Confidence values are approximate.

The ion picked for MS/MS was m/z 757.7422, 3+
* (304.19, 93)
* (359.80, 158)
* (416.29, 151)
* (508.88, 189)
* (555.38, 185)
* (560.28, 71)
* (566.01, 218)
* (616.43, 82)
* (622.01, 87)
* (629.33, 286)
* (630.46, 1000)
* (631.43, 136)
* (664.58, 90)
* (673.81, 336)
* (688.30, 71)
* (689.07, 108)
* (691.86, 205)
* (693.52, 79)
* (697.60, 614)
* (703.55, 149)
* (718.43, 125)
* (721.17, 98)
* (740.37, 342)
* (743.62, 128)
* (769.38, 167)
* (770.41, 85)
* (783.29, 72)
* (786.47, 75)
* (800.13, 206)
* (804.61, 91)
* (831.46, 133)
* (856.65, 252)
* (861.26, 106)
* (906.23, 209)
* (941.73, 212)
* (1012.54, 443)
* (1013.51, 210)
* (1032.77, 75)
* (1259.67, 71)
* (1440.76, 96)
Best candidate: [TMTpro]-IHYIGQNEPELLVAHAY
Assignment confidence: 99%
Mods: a TMTpro tag on the N-terminus; Mass error: +1.2 ppm; Intensity explained: 69%; Backbone bonds with an ion: 13 of 16; From protein: Heme oxygenase 2 (HMOX2, P30519); Position in protein: 138-154; Precursor neutral mass: 2270.205 Da
Peaks accounted for:
630.46 → b8²⁺
697.60 → b16³⁺
1012.54 → y9
673.81 → b15³⁺
856.65 → b12²⁺
566.01 → b7²⁺
941.73 → b14²⁺
1013.51 → y9 iso1
906.23 → b13²⁺
800.13 → b11²⁺
508.88 → b6²⁺
555.38 → b2
359.80 → b3²⁺
416.29 → b4²⁺
831.46 → b4
743.62 → b10²⁺
718.43 → b3
721.17 → y13²⁺
1440.76 → y13
786.47 → y7
1259.67 → b8
560.28 → y5

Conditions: The analysed material came from Homo sapiens. Sample conditions: material: retina (macular punch inferior to fovea); mixed in multiplex: post-mortem interval 12 h and 18 h, 7 donors; fraction: high pH fraction 23% acetonitrile. Peptides were generated by digestion with trypsin. For these measurements the instrument was Orbitrap Eclipse and fragmentation was done by CID. Expect fragment mass errors of up to 0.5 m/z.